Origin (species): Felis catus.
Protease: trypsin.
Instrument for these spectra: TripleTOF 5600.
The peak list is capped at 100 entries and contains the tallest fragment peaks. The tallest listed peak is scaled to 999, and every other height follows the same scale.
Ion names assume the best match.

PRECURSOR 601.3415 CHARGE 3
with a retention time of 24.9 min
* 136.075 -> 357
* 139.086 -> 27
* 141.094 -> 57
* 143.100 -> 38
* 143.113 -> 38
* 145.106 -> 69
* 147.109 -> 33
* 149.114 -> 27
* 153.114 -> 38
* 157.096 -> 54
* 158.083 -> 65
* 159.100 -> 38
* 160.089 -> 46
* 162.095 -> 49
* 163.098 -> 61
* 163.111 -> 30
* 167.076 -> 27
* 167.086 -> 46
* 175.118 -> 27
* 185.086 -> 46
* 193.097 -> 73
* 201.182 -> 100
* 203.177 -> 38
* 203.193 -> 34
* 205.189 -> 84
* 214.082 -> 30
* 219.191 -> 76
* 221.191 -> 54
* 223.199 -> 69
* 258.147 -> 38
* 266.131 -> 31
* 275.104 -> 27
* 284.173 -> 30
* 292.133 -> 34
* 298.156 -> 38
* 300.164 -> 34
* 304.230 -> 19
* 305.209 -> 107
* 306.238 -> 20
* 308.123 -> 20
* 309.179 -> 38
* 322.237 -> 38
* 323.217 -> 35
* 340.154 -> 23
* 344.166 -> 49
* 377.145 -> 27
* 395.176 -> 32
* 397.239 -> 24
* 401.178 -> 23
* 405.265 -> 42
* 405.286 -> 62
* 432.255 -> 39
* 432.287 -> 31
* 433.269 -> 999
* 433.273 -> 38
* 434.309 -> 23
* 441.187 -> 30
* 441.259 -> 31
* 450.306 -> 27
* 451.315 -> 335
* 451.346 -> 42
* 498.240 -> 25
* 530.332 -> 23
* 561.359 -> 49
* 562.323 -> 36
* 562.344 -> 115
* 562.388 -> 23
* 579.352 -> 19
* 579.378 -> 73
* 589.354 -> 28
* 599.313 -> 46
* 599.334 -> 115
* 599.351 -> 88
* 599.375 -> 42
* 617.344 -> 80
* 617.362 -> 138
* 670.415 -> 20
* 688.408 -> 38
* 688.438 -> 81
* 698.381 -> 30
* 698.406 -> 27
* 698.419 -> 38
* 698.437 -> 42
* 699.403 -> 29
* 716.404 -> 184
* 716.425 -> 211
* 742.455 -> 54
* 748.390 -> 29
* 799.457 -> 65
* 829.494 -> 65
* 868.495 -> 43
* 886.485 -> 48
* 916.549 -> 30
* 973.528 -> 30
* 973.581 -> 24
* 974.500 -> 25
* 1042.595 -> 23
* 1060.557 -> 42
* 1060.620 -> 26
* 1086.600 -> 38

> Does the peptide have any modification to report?
Yes, this peptide carries an iTRAQ 8-plex tag on the N-terminus and an iTRAQ 8-plex tag on K11.

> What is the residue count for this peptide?
11 residues long.

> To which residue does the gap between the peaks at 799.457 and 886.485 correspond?
The interval measures 87.028 and matches serine (S), residue mass 87.032.

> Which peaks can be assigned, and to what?
451.315 is y1+ +K[+304.2054], 579.378 is y2+ +Q, 799.457 is y4+ +GY, 886.485 is y5+ +S, 973.528 is y6+ +S, 1086.600 is y7+ +L, 433.273 is b1+ +[+304.2054]-Q, 530.332 is b2+ +P, 617.362 is b3+ +S, 716.425 is b4+ +V, 829.494 is b5+ +L, 916.549 is b6+ +S, 562.344 is y2-NH3+, 868.495 is y5-H2O+, 599.351 is b3-H2O+, 698.419 is b4-H2O+, 699.403 is b4-NH3+, 1042.595 is b8-H2O+, 589.354 is a3+, 308.123 is int(SGY), 136.075 is imm(Y)

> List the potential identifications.
[+304.2054]-QPSVLSSGYQK[+304.2054]
Certainty: secure

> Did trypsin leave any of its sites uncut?
The peptide contains none.